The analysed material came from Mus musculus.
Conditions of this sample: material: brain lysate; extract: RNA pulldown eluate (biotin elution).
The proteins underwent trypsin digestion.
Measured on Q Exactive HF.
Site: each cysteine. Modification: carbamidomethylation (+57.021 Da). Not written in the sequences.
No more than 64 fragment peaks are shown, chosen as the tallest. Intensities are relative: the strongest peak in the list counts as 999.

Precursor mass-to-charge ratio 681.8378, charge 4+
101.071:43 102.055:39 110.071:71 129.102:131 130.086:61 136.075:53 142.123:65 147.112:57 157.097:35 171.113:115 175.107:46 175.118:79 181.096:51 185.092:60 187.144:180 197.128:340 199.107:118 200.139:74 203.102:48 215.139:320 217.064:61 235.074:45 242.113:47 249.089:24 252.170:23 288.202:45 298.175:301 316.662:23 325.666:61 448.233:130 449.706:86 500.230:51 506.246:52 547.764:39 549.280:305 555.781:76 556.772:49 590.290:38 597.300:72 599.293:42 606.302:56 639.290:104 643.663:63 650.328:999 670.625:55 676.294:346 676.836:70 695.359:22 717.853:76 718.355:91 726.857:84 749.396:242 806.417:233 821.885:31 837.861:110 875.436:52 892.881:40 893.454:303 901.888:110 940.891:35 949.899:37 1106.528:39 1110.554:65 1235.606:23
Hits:
1. LTTPTYGDLNHLVSATM(ox)SGVTTCLR [90%]
PTMs: oxidation on M17 | Elemental formula: C115H190N32O40S2 | Precursor error: -1.4 ppm | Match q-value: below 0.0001 | Residues the ladder does not order: L1-T2, T3-M17
Labelled peaks: 650.33 = y5, 197.13 = b2-H2O, 215.14 = b2, 549.28 = y4, 893.45 = y8, 298.18 = b3-H2O, 749.40 = y6, 806.42 = y7, 187.14 = a2, 129.10 = int. GV-CO, 448.23 = y3, 199.11 = int. TP, 171.11 = int. TP-CO, 175.12 = y1, 110.07 = immonium H, 325.67 = y5 2+, 217.06 = int. M(ox)S-H2O, 185.09 = int. TT-H2O, 136.08 = immonium Y, 875.44 = y8-H2O, 181.10 = int. TP-H2O, 203.10 = int. TT, 175.11 = int. TT-CO, 235.07 = int. M(ox)S, 288.20 = y2, 157.10 = int. GV, 249.09 = int. TM(ox), 1235.61 = y12-CH4SO, 316.66 = y5-H2O 2+